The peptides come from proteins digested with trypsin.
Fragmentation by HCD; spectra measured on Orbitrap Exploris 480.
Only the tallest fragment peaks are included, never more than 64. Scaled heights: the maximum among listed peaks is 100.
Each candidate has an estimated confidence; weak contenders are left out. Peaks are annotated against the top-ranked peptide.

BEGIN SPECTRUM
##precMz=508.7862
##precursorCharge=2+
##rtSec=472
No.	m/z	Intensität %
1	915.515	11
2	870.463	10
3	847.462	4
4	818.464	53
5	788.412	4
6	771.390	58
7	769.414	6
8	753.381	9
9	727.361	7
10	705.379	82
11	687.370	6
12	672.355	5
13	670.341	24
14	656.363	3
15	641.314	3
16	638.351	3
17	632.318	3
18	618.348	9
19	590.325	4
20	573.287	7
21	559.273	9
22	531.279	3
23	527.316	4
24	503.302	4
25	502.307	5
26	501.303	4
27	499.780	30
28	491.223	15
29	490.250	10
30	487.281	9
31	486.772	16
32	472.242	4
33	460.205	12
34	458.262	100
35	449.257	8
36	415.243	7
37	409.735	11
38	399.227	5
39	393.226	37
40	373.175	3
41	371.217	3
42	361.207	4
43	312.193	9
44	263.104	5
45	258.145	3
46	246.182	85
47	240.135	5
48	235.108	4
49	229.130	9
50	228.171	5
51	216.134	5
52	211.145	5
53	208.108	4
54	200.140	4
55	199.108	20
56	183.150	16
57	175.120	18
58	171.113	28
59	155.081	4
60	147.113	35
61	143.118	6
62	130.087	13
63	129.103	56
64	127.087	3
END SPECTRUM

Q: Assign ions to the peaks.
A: y1 (147.113), y2 (246.182), y3 (361.207), y4 (490.250), y5 (618.348), y6 (705.379), y7 (818.464), y7++ (409.735), y8 (915.515), y8++ (458.262), b2 (199.108), b3 (312.193), b4 (399.227), b5 (527.316), b6 (656.363), b7 (771.390), b8 (870.463), y1-H2O (129.103), y1-NH3 (130.087), y2-H2O (228.171), y4-H2O (472.242), y6-H2O (687.370), y8-H2O++ (449.257), b6-H2O (638.351), b7-H2O (753.381), a2 (171.113), precursor-H2O++ (499.780), int. PI-CO (183.150), int. PI (211.145), int. SK (216.134), int. KE-H2O (240.135), int. KE (258.145), int. KED (373.175), int. SKED (460.205), int. PISKED (670.341)

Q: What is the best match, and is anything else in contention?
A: TPISKEDVK, probability 99%